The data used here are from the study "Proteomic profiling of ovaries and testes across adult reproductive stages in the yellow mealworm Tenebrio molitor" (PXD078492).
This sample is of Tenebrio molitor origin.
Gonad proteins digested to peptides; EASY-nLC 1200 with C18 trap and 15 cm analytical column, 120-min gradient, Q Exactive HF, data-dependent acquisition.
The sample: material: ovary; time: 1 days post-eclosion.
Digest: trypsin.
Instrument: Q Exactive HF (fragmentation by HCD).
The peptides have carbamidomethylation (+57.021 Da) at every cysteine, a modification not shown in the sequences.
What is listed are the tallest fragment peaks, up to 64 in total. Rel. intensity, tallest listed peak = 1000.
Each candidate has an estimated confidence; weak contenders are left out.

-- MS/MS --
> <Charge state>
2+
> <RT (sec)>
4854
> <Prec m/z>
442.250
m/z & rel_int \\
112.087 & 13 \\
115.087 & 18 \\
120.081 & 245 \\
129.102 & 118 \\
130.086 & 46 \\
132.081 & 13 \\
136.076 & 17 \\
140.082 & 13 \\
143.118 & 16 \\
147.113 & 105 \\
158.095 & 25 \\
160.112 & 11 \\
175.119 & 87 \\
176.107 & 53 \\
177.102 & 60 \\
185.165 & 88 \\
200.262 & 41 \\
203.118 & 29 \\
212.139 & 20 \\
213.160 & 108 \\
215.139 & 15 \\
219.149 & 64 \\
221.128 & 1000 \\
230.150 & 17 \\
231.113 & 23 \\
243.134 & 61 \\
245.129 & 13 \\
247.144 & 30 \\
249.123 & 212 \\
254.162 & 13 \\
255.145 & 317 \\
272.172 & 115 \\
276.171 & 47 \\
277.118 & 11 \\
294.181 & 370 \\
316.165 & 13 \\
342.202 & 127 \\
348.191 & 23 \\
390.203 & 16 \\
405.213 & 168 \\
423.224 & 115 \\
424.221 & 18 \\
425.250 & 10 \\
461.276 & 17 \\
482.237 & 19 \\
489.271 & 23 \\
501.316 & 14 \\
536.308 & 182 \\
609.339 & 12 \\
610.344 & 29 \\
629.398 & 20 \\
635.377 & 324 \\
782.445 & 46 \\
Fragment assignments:
| m/z | ion |
|---|---|
| 147.11 | y1 +K |
| 294.18 | y2 +F |
| 423.22 | y3 +E |
| 536.31 | y4 +I |
| 635.38 | y5 +V |
| 782.45 | y6 +F |
| 249.12 | b2 +TF |
| 348.19 | b3 +V |
| 461.28 | b4 +I |
| 129.10 | y1-18 |
| 130.09 | y1-17 |
| 276.17 | y2-18 |
| 405.21 | y3-18 |
| 231.11 | b2-18 |
| 221.13 | a2 |
| 185.17 | int. VI-28 |
| 213.16 | int. VI |
| 215.14 | int. IE-28 |
| 219.15 | int. FV-28 |
| 243.13 | int. IE |
| 247.14 | int. FV |
| 277.12 | int. EF |
| 342.20 | int. VIE |
| 390.20 | int. IEF |
| 489.27 | int. FVIE |
| 120.08 | immonium F |
Shortlist:
#1 TFVIEFK | 99%
Molecular formula: C44H66N8O11 | Explained intensity: 78% | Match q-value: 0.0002 | Taxon: Tenebrio molitor | Order not shown by the fragments: none